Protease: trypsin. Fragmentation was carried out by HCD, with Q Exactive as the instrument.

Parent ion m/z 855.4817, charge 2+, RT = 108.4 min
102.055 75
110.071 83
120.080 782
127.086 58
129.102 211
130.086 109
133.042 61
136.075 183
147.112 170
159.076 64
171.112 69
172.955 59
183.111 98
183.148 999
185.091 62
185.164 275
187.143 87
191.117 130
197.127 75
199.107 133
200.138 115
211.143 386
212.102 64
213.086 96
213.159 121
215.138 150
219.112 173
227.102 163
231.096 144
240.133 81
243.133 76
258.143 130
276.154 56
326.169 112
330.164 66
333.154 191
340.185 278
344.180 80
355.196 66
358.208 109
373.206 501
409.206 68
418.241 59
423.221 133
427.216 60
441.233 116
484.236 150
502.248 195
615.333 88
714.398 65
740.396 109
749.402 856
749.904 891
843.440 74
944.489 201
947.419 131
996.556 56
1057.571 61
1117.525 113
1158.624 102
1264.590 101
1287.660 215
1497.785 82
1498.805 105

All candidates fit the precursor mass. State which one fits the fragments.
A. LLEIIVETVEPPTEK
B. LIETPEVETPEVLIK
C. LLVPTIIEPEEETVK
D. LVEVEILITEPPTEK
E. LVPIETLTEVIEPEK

E fits best. For the b and y ions, the match counts are 2 for A, 1 for B, 2 for C, 5 for D and 15 for E.

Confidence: 0.99
Marked peaks:
y13(2+) iso1: 749.90
y13(2+): 749.40
y3: 373.21
int. PIE: 340.19
a2: 185.16
y11: 1287.66
y1-H2O: 129.10
y8: 944.49
y4: 502.25
y1: 147.11
y4-H2O: 484.24
y2-H2O: 258.14
b2: 213.16
int. PIET: 441.23
int. IET-H2O: 326.17
y1-NH3: 130.09
y13-H2O(2+): 740.40
y10: 1158.62
y5: 615.33
y13: 1497.79
int. IET: 344.18
immonium E: 102.06
y7: 843.44
y3-H2O: 355.20
int. TEV: 330.16
y6: 714.40
y9: 1057.57
y2: 276.15
b9: 996.56